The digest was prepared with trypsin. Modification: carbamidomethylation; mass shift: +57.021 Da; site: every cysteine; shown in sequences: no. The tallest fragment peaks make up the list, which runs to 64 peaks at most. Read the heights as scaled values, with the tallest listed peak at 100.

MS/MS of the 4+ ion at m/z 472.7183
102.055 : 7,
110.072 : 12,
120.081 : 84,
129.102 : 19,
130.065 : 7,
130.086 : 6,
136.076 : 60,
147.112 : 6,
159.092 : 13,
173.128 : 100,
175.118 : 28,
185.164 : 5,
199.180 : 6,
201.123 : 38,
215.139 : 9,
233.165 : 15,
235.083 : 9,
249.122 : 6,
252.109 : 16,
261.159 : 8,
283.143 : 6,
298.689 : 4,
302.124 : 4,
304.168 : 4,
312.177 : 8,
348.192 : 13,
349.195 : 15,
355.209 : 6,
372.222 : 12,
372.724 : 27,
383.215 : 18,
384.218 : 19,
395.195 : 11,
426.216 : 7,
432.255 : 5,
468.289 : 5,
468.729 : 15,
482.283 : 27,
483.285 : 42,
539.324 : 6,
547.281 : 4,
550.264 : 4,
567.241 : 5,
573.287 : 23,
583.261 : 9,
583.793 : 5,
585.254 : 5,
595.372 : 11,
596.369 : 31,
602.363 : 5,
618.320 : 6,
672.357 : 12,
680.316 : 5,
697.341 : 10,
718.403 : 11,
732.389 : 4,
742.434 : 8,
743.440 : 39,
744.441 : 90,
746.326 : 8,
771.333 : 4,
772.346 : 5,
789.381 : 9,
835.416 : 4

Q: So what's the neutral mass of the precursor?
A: M = (m/z − 1.00728) × 4 = 1886.844 Da.

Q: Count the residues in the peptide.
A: It has 15 residues.

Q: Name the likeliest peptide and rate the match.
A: ESEKEWYFGNADKER (prob. 0.99)

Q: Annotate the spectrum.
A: immonium F 120.081; immonium Y 136.076; y1 175.118; y8 2+ 468.729; immonium W 159.092; y7 2+ 395.195; y7 789.381; a1 102.055; y5 618.320; y3 432.255; b5-H2O 585.254; b6-H2O 771.333; y9 2+ 550.264; y4 547.281
Probably mixed in: SIFLVAHR [z=2] - b2 201.123; y2 312.177; b3 348.192; y3 383.215; y4 482.283; y6 742.434